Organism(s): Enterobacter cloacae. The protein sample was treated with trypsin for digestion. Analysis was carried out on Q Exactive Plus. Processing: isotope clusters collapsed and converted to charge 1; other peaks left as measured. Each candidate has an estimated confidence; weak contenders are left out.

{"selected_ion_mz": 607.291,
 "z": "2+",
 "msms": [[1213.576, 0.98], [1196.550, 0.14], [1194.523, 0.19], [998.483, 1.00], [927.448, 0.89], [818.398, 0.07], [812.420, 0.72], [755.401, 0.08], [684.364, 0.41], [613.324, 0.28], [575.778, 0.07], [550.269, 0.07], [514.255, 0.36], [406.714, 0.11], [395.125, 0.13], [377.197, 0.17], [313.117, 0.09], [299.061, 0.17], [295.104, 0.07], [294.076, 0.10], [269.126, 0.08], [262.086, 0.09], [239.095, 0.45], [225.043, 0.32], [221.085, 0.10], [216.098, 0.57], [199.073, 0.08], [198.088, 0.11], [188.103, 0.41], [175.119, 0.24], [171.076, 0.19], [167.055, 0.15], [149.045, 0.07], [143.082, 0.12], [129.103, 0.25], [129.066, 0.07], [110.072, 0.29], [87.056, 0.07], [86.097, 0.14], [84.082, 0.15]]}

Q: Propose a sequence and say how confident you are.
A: NTADGAAVHAMR
Estimated probability: 99%

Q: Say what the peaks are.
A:
y10: 998.483
precursor: 1213.576
y9: 927.448
y8: 812.420
b2: 216.098
y6: 684.364
a2: 188.103
y4: 514.255
imm H: 110.072
y5: 613.324
y1: 175.119
y3: 377.197
internal AA: 143.082
b2-H2O: 198.088
y8²⁺: 406.714
b3-H2O: 269.126
y7: 755.401
b2-NH3: 199.073
y11²⁺: 550.269
internal GA: 129.066
a1: 87.056

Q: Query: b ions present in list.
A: b2.

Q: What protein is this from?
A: Fructose-1,6-bisphosphatase (TUM16652_00750, A0ABD0BJ05), residues 30 to 41 (not unique: other genes encoding it, 2).